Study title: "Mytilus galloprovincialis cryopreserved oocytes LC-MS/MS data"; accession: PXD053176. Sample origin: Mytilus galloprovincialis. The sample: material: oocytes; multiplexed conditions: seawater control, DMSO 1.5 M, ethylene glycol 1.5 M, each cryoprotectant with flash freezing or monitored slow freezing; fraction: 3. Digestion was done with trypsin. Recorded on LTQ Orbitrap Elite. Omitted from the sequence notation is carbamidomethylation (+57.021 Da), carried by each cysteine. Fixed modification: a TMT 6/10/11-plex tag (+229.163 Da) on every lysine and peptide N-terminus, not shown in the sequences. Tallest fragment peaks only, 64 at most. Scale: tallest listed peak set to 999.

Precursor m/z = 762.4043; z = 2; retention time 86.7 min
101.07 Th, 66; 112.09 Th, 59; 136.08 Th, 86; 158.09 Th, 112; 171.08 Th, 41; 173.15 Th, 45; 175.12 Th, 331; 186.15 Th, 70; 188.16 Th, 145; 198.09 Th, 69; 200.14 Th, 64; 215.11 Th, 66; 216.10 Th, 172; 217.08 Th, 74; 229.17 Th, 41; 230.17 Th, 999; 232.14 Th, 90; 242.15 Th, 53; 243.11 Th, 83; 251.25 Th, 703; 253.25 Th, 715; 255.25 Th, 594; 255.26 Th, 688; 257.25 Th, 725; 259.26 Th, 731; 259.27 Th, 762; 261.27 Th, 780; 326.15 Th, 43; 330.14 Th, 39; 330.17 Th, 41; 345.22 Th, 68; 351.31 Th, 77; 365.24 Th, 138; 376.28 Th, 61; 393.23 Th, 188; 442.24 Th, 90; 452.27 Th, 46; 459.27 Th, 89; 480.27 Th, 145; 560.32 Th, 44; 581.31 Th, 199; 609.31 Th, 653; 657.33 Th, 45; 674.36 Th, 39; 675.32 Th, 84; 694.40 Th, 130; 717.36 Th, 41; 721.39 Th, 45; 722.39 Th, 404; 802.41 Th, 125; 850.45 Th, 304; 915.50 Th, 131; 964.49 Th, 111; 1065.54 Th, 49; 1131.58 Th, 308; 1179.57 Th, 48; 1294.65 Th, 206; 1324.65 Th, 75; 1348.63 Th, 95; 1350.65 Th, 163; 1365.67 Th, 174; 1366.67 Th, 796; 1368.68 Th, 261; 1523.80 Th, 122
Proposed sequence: YSEIQNTNIGR
Confidence: 0.99
Could also be: none in contention
Modifications: only the fixed ones | Elemental formula: C62[13C]4H107N18[15N]O22 | Calculated monoisotopic mass: 1522.7943 Da | Precursor mass error: -0.1 ppm | Cleavages seen: 10 of 10 | Source protein: Uncharacterized protein (MGAL_10B008449, A0A8B6FNR3) | Species: Mytilus galloprovincialis | Neutral mass: 1522.794 Da
Fragment ions: 101.07 [Q immonium]; 112.09 [R-NH3 immonium]; 136.08 [Y immonium]; 158.09 [y1-NH3+]; 175.12 [y1+]; 215.11 [y2-NH3+]; 230.17 [intact tag]; 232.14 [y2+]; 330.14 [int. NTN]; 330.17 [int. SEI]; 345.22 [y3+]; 365.24 [a1+]; 393.23 [b1+]; 442.24 [y4-NH3+]; 452.27 [a2+]; 459.27 [y4+]; 480.27 [b2+]; 560.32 [y5+]; 581.31 [a3+]; 609.31 [b3+]; 657.33 [y6-NH3+]; 674.36 [y6+]; 694.40 [a4+]; 722.39 [b4+]; 802.41 [y7+]; 850.45 [b5+]; 915.50 [y8+]; 964.49 [b6+]; 1065.54 [b7+]; 1131.58 [y10+]; 1523.80 [precursor+]